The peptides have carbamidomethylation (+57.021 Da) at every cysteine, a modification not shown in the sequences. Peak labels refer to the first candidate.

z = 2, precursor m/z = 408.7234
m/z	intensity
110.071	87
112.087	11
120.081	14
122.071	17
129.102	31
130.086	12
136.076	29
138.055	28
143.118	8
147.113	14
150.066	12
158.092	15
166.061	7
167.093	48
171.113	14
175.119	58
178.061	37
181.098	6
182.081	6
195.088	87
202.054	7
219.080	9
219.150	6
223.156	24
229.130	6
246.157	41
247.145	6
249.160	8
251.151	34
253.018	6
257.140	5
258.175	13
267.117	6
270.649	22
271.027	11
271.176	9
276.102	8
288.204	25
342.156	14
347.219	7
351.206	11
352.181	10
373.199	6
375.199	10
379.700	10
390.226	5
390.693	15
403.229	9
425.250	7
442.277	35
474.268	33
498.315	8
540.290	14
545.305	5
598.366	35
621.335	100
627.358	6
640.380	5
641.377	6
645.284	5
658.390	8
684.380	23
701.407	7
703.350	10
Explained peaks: y1 +R 175.12; y4 +PAV 442.28; y5(2+) +V 271.18; y6 +G 598.37; b2 +AM[Oxidation] 219.08; b3 +G 276.10; y1-17 158.09; y4-17 425.25; R-17 immonium 112.09
Leading candidate: AM[Oxidation]GVPAVR
ID confidence: very strong
Modifications: oxidation on M2
Formula: C34H61N11O10S
Precursor error: -0.1 ppm
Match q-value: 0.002
Protein's organism: Dehalobacter restrictus
Observed mass: 815.432 Da
Order taken from the database: A1-M2, P5-V7

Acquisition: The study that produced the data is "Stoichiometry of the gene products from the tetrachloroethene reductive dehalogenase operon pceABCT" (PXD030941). Organism of origin: Dehalobacter restrictus. Cell-free extracts and soluble and membrane fractions from cultures grown on H2 with tetrachloroethene were analysed by discovery shotgun proteomics. These runs guided peptide selection for a targeted, heavy-peptide quantification. The digestion used trypsin. For these measurements the instrument was Orbitrap Exploris 480 and fragmentation was done by HCD.